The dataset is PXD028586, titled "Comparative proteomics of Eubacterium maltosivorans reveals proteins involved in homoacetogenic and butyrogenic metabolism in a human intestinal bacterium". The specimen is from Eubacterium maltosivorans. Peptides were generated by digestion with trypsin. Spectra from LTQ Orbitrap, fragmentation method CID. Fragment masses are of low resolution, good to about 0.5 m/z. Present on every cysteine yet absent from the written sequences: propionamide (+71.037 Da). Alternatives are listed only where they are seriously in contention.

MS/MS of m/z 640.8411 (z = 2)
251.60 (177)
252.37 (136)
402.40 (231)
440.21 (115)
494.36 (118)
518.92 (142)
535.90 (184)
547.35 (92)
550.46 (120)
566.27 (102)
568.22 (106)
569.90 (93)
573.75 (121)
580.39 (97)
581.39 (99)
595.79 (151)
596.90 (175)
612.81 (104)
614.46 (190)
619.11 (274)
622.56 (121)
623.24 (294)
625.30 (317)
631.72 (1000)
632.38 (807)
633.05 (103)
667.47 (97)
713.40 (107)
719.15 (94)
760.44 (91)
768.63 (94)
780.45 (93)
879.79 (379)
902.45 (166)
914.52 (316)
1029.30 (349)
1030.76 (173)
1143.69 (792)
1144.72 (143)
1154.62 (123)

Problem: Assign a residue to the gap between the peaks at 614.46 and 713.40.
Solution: The gap comes to 98.94. The residue that fits is valine (V), residue mass 99.07.

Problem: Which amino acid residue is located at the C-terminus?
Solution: Arginine, written R.

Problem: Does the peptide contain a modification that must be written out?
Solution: The answer is no.

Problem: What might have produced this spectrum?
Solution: HNDSNVLVLGGR, almost certain

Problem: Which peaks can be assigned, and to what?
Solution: 402.40 (y4), 550.46 (b5-H2O), 568.22 (b5), 614.46 (y6), 631.72 (p-H2O(2+)), 667.47 (b6), 713.40 (y7), 780.45 (b7), 879.79 (b8), 914.52 (y9), 1029.30 (y10), 1143.69 (y11), 1144.72 (y11 13C)

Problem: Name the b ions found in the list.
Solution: b5, b6, b7 and b8.